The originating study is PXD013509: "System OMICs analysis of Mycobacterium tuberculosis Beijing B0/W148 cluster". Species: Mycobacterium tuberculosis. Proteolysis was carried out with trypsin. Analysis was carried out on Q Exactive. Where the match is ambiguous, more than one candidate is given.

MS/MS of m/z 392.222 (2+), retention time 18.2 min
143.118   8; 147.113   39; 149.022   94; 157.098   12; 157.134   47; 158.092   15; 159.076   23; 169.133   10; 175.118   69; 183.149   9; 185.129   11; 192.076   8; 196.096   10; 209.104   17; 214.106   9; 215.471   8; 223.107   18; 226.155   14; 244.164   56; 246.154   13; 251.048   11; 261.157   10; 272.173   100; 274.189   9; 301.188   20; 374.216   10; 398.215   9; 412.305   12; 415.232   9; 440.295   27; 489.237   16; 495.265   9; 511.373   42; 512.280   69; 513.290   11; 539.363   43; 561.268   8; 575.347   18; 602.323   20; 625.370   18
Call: SALPNGPK
Reliability: confident, 99%
Mods: none
Elemental formula: C34H58N10O11
Share of listed intensity explained: 27%
Bond coverage: 6 of 7
Stretches of unproven order: S1-A2
Matched peaks:
y1 147.113
b2 159.076
y2-H2O 226.155
y2 244.164
y3 301.188
y4 415.232
y5-NH3 495.265
y5 512.280
y6 625.370